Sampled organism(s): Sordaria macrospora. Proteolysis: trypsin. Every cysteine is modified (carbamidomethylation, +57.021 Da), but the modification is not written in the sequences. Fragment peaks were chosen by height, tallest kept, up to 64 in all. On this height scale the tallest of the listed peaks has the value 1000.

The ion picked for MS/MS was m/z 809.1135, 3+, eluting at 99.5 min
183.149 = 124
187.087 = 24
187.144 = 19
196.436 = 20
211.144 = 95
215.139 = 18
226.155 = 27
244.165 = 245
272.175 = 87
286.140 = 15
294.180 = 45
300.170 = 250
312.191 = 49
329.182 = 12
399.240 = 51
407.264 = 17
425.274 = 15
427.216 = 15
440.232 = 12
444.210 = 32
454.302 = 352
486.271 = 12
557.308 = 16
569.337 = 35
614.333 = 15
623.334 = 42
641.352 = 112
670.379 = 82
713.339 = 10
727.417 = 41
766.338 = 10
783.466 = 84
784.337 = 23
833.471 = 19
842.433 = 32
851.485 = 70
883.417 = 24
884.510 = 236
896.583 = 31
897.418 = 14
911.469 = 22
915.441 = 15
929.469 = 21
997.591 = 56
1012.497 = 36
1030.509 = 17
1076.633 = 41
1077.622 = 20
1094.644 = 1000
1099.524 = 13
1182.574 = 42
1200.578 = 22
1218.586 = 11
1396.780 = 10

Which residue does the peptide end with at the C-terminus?
Lysine, i.e. K.

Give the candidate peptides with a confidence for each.
LWVSAGLDSTSTIPLTLTDPLPK
Assignment confidence: 99%
Competing matches: none

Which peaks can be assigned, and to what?
183.149 = int IP-CO | 187.144 = int TI-CO | 211.144 = int IP | 215.139 = int TI | 226.155 = y2-H2O | 244.165 = y2 | 272.175 = a2 | 286.140 = int GLD | 294.180 = int TIP-H2O | 300.170 = b2 | 312.191 = int TIP | 329.182 = int SAGL | 399.240 = b3 | 425.274 = int TIPL | 427.216 = int LTDP | 454.302 = y4 | 486.271 = b4 | 557.308 = b5 | 569.337 = y5 | 614.333 = b6 | 641.352 = int PLTLTD | 670.379 = y6 | 727.417 = b7 | 783.466 = y7 | 842.433 = b8 | 884.510 = y8 | 911.469 = b9-H2O | 929.469 = b9 | 997.591 = y9 | 1012.497 = b10-H2O | 1030.509 = b10 | 1076.633 = y10-H2O | 1077.622 = y10-NH3 | 1094.644 = y10 | 1099.524 = b11-H2O | 1200.578 = b12-H2O | 1218.586 = b12

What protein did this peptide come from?
Suppressor of anucleate metulae protein B (SMACR_06115, A0A8S9A2U7), residues 285 to 307.